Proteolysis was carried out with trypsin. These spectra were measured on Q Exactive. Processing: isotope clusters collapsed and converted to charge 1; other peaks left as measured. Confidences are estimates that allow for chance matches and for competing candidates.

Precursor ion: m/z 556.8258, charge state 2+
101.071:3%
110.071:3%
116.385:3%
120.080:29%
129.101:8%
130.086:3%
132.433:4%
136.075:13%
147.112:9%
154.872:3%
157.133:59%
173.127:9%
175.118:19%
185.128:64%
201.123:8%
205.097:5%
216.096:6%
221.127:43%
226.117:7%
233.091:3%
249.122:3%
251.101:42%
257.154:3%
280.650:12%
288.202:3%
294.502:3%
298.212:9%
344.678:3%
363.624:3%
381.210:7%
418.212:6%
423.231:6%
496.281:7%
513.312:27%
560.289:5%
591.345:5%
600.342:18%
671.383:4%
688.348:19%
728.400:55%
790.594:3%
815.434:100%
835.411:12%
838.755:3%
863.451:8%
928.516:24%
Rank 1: ALLSGASPQLR
Confidence: very strong
Mods: none
Theoretical neutral mass: 1111.6350 Da
Cleavages seen: 7 of 10
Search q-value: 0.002
Residues the ladder does not order: A1-L2, A6-S7, P8-Q9
Annotated peaks:
101.071:3% Q immonium
110.071:3% unknown
116.385:3% unknown
120.080:29% unknown
129.101:8% unknown
130.086:3% unknown
132.433:4% unknown
136.075:13% unknown
147.112:9% unknown
154.872:3% unknown
157.133:59% a(2)
173.127:9% int(LS-CO)
175.118:19% y(1)
185.128:64% b(2)
201.123:8% int(LS)
205.097:5% unknown
216.096:6% int(SGA)
221.127:43% unknown
226.117:7% int(PQ)
233.091:3% unknown
249.122:3% unknown
251.101:42% unknown
257.154:3% unknown
280.650:12% unknown
288.202:3% y(2)
294.502:3% unknown
298.212:9% b(3)
344.678:3% unknown
363.624:3% unknown
381.210:7% unknown
418.212:6% unknown
423.231:6% unknown
496.281:7% y(4)-NH3
513.312:27% unknown
560.289:5% unknown
591.345:5% unknown
600.342:18% b(7)
671.383:4% y(6)
688.348:19% unknown
728.400:55% y(7)
790.594:3% unknown
815.434:100% y(8)
835.411:12% unknown
838.755:3% unknown
863.451:8% unknown
928.516:24% y(9)